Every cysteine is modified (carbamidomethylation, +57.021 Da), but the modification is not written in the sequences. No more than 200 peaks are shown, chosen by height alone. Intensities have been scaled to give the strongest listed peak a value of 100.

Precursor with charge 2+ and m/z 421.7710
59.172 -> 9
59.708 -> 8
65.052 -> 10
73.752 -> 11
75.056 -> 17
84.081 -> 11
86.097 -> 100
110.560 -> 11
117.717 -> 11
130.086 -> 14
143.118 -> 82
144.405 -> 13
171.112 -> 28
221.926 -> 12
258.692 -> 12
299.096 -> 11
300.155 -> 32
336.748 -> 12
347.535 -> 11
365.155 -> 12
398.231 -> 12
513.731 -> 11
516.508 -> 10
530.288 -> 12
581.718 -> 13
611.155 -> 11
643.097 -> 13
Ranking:
1. VAELLGIK - 0.55
Precursor neutral mass: 841.527 Da
Peak labels:
* 171.112 = b2
* 300.155 = b3
* 130.086 = y1-NH3
* 143.118 = a2
* 84.081 = imm K-NH3
* 86.097 = imm L/I

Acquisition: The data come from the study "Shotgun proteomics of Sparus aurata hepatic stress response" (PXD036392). Derived from Sparus aurata. Sample details: material: liver; trial: overcrowding; time: 54 days. Cleaved with trypsin. The peptides were measured on Q Exactive.